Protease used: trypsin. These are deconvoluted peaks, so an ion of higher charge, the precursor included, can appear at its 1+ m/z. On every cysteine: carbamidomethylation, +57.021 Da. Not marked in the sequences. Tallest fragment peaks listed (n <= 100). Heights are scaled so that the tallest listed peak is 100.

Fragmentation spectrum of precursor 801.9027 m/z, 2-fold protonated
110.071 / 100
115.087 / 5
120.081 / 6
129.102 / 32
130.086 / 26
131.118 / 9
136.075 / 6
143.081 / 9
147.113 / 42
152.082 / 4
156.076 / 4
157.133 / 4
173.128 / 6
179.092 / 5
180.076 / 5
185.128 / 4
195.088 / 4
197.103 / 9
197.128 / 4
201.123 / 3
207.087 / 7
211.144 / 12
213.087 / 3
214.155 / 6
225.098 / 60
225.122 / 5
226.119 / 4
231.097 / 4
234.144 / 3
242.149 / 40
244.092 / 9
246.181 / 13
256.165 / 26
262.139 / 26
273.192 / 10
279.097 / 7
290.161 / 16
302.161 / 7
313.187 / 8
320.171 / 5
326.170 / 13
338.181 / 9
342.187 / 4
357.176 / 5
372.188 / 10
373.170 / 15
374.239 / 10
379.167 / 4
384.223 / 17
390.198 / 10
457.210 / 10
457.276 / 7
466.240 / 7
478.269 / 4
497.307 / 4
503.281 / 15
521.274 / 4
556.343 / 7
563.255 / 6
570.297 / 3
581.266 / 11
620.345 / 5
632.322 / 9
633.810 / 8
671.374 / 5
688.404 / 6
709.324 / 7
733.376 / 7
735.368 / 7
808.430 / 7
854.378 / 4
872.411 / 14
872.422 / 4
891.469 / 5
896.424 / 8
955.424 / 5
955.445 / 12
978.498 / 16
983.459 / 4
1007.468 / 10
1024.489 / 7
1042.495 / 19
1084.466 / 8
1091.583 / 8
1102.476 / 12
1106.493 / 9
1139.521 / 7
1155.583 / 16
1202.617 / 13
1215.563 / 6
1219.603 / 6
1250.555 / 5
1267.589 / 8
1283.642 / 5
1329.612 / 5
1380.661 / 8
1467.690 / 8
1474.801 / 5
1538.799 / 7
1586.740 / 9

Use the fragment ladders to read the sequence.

The 2+ precursor at m/z 801.9027 corresponds to a neutral mass of 1601.791 Da.

The y ladder begins at 19.018 (water plus a proton) and is read from the C-terminus:
y1 147.113: +128.095 = K
y2 246.181: +99.068 = V
y 374.239: +128.058 = a gap (could be Q, or A + G, in either order)
y 521.274: +147.035 = M(+15.99)
y 620.345: +99.071 = V
y 735.368: +115.023 = D
y 872.422: +137.054 = H
y 1106.493: +234.071 = a gap (could be M(+15.99) + S, in either order)
What remains between the final y ion and the whole peptide (MH+)? 496.31 = a stretch of undetermined residues

From the N-terminus, the b series, with one proton (1.007) as its origin:
b2 143.081: +142.074 = maybe A + A
b3 256.165: +113.084 = L/I
b4 384.223: +128.058 = Q
b5 497.307: +113.084 = L/I
b 983.459: +486.152 = a stretch of undetermined residues

What the steps support is [142.074]LQL[234.071]HDVM(ox)[128.058]VK; they leave the rest open. I and L are not distinguished.

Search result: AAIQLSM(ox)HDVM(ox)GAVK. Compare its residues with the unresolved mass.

142.074 = AA (calculated 142.074)
234.071 = SM(ox) (calculated 234.067)
128.058 = GA (calculated 128.059)
Its calculated mass is 1601.791 Da, and the precursor gives 1601.791.

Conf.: 99%
Peaks accounted for: immonium H at 110.071, y1 at 147.113, y1-H2O at 129.102, b3 at 256.165, y1-NH3 at 130.086, y10-CH4SO at 1042.495, b4 at 384.223, y11-CH4SO at 1155.583, y2 at 246.181, y4 at 374.239, b2 at 143.081, y10 at 1106.493, int. AIQ at 313.187, y8-CH4SO at 808.430, y5-CH4SO at 457.276, y6-CH4SO at 556.343, y7 at 735.368, a2 at 115.087, y12-CH4SO at 1283.642, y6 at 620.345, y7-CH4SO at 671.374, y5 at 521.274, b5 at 497.307, y8 at 872.422, b9 at 983.459